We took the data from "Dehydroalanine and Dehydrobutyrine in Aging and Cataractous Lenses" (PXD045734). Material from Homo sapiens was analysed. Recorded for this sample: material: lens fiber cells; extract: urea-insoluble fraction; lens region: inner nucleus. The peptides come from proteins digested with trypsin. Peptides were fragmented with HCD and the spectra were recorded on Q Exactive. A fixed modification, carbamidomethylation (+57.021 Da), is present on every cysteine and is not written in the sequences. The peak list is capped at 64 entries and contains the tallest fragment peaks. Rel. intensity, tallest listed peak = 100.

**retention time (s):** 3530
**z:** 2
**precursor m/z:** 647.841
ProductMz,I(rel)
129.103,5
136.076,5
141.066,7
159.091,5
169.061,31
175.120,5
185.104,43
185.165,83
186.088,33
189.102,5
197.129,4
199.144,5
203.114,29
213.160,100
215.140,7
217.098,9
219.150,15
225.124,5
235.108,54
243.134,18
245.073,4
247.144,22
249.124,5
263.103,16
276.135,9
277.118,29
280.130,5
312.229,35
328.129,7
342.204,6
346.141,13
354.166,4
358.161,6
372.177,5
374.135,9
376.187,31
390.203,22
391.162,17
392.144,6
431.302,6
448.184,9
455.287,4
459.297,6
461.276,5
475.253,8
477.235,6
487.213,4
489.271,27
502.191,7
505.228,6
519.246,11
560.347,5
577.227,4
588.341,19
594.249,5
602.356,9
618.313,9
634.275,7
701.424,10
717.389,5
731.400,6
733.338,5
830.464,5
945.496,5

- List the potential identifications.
  * LVVFELENFQG: very strong

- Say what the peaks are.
  185.165 (a2); 186.088 (y2-H2O); 213.160 (b2); 312.229 (b3); 354.166 (int. ELE-H2O); 372.177 (int. ELE); 376.187 (int. VFE); 390.203 (int. FEL); 391.162 (int. ENF); 431.302 (a4); 448.184 (y4-NH3); 459.297 (b4); 475.253 (int. VVFE); 489.271 (int. VFEL); 519.246 (int. FELE); 560.347 (a5); 577.227 (y5-NH3); 588.341 (b5); 594.249 (y5); 701.424 (b6); 830.464 (b7)

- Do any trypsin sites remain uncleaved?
  No missed cleavages.

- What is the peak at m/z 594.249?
  The peak at m/z 594.249 belongs to y5, i.e. the last 5 residues (ENFQG), charge 1+.